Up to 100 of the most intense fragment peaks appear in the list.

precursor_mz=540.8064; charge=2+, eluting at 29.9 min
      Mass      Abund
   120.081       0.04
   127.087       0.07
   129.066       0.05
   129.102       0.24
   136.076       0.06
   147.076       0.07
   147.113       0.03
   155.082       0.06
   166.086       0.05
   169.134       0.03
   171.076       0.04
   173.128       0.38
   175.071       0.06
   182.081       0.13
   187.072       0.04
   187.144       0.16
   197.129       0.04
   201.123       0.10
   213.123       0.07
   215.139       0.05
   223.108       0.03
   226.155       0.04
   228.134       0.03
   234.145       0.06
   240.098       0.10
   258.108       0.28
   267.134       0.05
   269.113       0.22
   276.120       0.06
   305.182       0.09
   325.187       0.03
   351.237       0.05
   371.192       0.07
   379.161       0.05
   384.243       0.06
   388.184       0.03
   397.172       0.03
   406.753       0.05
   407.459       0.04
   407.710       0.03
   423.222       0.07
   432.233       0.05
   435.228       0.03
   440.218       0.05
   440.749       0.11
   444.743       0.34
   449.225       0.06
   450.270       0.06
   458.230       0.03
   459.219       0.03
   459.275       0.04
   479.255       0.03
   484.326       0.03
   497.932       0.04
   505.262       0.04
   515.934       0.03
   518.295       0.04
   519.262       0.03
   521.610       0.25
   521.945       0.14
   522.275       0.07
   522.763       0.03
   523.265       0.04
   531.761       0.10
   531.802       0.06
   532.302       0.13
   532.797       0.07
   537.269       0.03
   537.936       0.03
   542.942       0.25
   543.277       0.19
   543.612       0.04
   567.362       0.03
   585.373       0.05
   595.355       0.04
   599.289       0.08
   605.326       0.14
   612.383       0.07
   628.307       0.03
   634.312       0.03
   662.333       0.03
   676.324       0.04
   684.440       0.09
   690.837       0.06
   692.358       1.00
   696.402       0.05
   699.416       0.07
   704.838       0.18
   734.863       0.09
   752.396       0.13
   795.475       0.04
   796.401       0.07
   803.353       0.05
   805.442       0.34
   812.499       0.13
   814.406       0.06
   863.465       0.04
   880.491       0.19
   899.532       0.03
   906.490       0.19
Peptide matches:
  SLKKQVQSY | 0.99
Mods: none; Precursor error: +0.7 ppm; Protein: Kelch-like protein 6 (KLHL6, Q8WZ60); Residues: 188-196; Protein's organism: Homo sapiens
Matched peaks: 136.076 = immonium Y | 173.128 = a2+ | 182.081 = y1+ | 201.123 = b2+ | 269.113 = y2+ | 379.161 = y3-H2O+ | 397.172 = y3+ | 406.753 = b7++ | 432.233 = y7-NH3++ | 440.749 = y7++ | 450.270 = b8++ | 484.326 = internal-KKQV | 531.802 = p-H2O++ | 567.362 = b5-H2O+ | 585.373 = b5+ | 684.440 = b6+ | 752.396 = y6+ | 795.475 = b7-NH3+ | 812.499 = b7+ | 863.465 = y7-NH3+ | 880.491 = y7+ | 899.532 = b8+
Likely interfering peptide: SSTISSNVASK/2 at m/z 540.78, with 147.113 = y1+ | 175.071 = b2+ | 234.145 = y2+ | 276.120 = b3+ | 305.182 = y3+ | 518.295 = y5+ | 605.326 = y6+ | 692.358 = y7+ | 805.442 = y8+ | 906.490 = y9+

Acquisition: Derived from Homo sapiens. Conditions of this sample: extract: HLA-I bound peptides (immunoprecipitation). No protease was added before measurement. Instrument used: Orbitrap Fusion Lumos. Fragmentation used: HCD.